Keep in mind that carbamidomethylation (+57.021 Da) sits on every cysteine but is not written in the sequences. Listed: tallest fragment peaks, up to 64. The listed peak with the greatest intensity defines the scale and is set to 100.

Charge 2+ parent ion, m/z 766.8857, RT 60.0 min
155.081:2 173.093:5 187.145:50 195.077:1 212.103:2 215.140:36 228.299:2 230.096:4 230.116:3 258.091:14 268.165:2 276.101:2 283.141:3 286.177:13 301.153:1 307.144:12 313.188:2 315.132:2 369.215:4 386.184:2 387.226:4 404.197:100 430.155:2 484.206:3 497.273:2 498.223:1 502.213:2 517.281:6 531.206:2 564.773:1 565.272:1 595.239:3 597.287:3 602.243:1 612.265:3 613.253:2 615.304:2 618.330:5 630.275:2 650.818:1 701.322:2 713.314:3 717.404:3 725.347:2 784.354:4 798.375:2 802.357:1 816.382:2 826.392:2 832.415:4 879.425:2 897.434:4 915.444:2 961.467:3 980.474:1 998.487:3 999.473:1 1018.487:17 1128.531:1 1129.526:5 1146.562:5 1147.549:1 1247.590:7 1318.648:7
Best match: TLATQGEDVTIPCK, probability 0.99
PTMs: only the fixed ones
Formula: C64H109N17O24S
Calculated monoisotopic mass: 1531.7552 Da
Cleavages seen: 11 of 13
Measured neutral mass: 1531.757 Da
Assigned peaks: int AT-H2O (155.08), int AT (173.09), a2 (187.15), int TQ-H2O (212.10), b2 (215.14), int PC-CO (230.10), int TQ (230.12), int PC (258.09), b3-H2O (268.17), int ATQ-H2O (283.14), b3 (286.18), int ATQ (301.15), y2 (307.14), int QGE (315.13), b4-H2O (369.22), y3-H2O (386.18), b4 (387.23), y3 (404.20), int QGED (430.16), b5-H2O (497.27), y4 (517.28), y10-H2O²⁺ (564.77), y10-NH3²⁺ (565.27), y11-H2O²⁺ (615.30), y5 (618.33), y12-H2O²⁺ (650.82), y6 (717.40), b8-H2O (798.38), b8 (816.38), y7 (832.42), b9-H2O (897.43), b9 (915.44), y8 (961.47), b10-H2O (998.49), b10-NH3 (999.47), y9 (1018.49), y10-H2O (1128.53), y10-NH3 (1129.53), y10 (1146.56), y11 (1247.59), y12 (1318.65)

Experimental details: Material from Bombyx mori was analysed. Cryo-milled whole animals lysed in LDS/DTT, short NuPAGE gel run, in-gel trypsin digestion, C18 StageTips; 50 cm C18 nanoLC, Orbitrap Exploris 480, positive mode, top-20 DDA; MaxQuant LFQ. Sample details: material: whole animal; time: pupa, day 3 post-pupation; stage: pupa. The enzyme used for digestion was trypsin. Acquisition: HCD on Orbitrap Exploris 480.